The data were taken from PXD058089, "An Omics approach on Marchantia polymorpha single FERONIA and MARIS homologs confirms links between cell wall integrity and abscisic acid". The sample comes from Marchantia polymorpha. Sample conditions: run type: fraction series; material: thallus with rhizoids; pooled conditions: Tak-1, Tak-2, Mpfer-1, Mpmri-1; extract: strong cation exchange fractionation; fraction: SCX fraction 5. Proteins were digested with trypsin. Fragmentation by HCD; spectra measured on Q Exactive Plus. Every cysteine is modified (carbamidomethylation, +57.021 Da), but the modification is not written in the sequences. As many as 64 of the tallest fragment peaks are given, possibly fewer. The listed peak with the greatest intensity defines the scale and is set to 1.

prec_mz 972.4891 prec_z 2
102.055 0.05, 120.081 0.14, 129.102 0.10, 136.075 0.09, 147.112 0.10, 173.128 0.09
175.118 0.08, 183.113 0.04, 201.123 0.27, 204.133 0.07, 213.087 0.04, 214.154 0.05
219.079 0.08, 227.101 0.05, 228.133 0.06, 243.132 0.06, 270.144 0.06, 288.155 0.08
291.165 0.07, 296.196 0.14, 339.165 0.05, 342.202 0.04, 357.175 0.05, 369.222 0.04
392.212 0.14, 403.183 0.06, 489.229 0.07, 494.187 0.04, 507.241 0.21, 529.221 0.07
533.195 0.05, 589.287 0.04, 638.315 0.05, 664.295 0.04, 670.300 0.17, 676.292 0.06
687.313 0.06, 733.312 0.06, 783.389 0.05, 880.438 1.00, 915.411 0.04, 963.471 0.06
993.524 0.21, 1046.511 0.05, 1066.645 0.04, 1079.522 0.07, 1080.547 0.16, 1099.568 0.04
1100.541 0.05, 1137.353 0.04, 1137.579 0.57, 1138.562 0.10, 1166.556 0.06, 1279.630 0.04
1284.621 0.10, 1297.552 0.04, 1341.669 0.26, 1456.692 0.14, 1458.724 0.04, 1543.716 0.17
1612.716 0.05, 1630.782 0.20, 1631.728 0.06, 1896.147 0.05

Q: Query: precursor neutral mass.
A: It is 1942.964 Da, since (m/z − 1.00728) × 2 gives that value.

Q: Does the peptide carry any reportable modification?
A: No, there is none to report.

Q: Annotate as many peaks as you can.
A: [(147.112, "y1"), (204.133, "y2"), (291.165, "y3"), (392.212, "y4"), (507.241, "y5"), (670.300, "y6"), (783.389, "y7"), (880.438, "y8"), (993.524, "y9"), (1080.547, "y10"), (1137.579, "y11"), (1341.669, "y13"), (1456.692, "y14"), (1543.716, "y15"), (1630.782, "y16"), (201.123, "b2"), (129.102, "y1-H2O"), (489.229, "y5-H2O"), (183.113, "b2-H2O"), (296.196, "b3-H2O"), (1046.511, "b11-H2O"), (173.128, "a2"), (963.471, "prec-H2O^2+"), (270.144, "internal SIS-H2O"), (288.155, "internal SIS"), (403.183, "internal ISSD"), (120.081, "immonium F"), (136.075, "immonium Y")]

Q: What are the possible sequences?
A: ISISSDGFGSLPLYDTSGK
Probability: 90%